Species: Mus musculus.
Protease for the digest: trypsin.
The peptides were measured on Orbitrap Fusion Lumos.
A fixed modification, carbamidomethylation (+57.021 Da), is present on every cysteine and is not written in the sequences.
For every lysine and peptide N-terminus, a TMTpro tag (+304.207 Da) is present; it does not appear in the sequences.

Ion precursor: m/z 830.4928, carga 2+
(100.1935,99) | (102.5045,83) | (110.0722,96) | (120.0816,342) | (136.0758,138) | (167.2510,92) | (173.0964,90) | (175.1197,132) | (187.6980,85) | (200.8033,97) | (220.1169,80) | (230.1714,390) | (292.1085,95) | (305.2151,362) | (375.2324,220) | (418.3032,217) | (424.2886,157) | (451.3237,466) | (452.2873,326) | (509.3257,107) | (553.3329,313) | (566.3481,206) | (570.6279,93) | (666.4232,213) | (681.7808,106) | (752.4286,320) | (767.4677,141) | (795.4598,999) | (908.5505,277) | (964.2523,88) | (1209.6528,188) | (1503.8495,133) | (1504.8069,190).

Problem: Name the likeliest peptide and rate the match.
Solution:
1. FTLEIWDK: 90%

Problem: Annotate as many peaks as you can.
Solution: 120.0816 [F immonium], 305.2151 [whole tag], 424.2886 [a1], 451.3237 [y1], 452.2873 [b1], 553.3329 [b2], 566.3481 [y2], 666.4232 [b3], 752.4286 [y3], 767.4677 [a4], 795.4598 [b4], 908.5505 [b5], 1209.6528 [b7]

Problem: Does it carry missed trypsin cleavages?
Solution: None.